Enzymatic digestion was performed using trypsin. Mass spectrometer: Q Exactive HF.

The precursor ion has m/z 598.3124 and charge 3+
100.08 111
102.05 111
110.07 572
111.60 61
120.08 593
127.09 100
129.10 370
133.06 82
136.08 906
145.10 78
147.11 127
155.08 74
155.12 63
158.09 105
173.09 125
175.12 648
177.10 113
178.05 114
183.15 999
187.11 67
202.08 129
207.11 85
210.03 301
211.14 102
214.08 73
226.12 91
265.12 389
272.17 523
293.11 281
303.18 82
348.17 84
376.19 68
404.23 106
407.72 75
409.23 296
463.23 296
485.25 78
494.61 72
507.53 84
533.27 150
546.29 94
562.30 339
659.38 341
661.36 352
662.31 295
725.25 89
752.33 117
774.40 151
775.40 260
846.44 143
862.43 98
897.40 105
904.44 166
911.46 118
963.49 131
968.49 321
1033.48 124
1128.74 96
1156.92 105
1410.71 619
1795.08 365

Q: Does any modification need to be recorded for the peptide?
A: No modifications to list.

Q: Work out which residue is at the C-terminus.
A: Arginine (R).

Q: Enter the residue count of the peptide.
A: Its length is 17 residues.

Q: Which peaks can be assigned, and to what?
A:
y(1) +R: 175.12
y(2) +P: 272.17
y(3) +H: 409.23
y(4) +H: 546.29
y(5) +I: 659.38
y(6) +D: 774.40
y(7) +H: 911.46
y(8) +G: 968.49
y(13): 1410.71
b(2) +AT: 173.09
y(1)-NH3: 158.09
b(2)-H2O: 155.08
a(2): 145.10
Imm-H: 110.07

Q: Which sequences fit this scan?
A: ATPIANGSLGHDIHHPR 0.98

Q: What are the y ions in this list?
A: y1, y2, y3, y4, y5, y6, y7, y8 and y13.

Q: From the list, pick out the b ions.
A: b2.

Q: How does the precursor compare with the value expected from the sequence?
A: The m/z should be 598.3116 in theory, so the error is +1.4 ppm.